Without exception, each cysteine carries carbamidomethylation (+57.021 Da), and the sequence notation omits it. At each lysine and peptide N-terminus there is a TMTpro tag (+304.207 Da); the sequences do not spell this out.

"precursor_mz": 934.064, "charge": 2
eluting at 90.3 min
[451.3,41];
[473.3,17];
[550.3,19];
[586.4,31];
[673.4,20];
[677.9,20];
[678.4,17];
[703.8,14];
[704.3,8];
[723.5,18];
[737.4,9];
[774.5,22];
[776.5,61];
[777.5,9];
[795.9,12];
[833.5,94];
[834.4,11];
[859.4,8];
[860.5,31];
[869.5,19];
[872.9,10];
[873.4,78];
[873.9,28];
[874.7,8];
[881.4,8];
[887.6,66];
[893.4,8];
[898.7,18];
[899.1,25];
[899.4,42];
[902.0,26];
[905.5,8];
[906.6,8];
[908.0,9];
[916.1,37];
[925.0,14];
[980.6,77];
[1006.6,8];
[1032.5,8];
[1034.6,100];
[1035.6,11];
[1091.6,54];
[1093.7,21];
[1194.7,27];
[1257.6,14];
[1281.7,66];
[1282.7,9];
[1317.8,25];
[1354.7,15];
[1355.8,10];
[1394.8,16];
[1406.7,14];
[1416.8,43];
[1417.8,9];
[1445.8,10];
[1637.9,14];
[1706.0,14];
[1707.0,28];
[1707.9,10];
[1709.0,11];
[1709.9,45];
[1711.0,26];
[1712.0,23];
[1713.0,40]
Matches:
- PALSTLFGPEVK, probability 0.99
Modified residues: only the fixed ones
Theoretical neutral mass: 1866.1112 Da
Matched intensity: 55%
Bond coverage: 9 of 11
Source protein: Serine/threonine-protein kinase PknG (KY5_2808, A0A291Q8I0)
Location: 465-476
Observed mass: 1866.113 Da
Residues the ladder does not order: P1-A2, P9-E10
Explained peaks: 451.3 -> y1 | 473.3 -> b2 | 550.3 -> y2 | 586.4 -> b3 | 673.4 -> b4 | 774.5 -> b5 | 776.5 -> y4 | 777.5 -> y4 iso1 | 833.5 -> y5 | 834.4 -> y5 iso1 | 869.5 -> b6-18 | 887.6 -> b6 | 925.0 -> precursor-18^2 | 980.6 -> y6 | 1006.6 -> a7 | 1034.6 -> b7 | 1035.6 -> b7 iso1 | 1091.6 -> b8 | 1093.7 -> y7 | 1194.7 -> y8 | 1281.7 -> y9 | 1282.7 -> y9 iso1 | 1317.8 -> b10 | 1394.8 -> y10 | 1416.8 -> b11 | 1417.8 -> b11 iso1

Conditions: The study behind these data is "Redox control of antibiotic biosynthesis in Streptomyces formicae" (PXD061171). The sample is from Streptomyces formicae. Recorded for this sample: material: whole-cell biomass; medium: SFM agar; time: 5 days growth. The digesting enzyme was trypsin. Run on Orbitrap Eclipse, fragmented with CID. The fragment scans are low resolution (about ±0.5 m/z).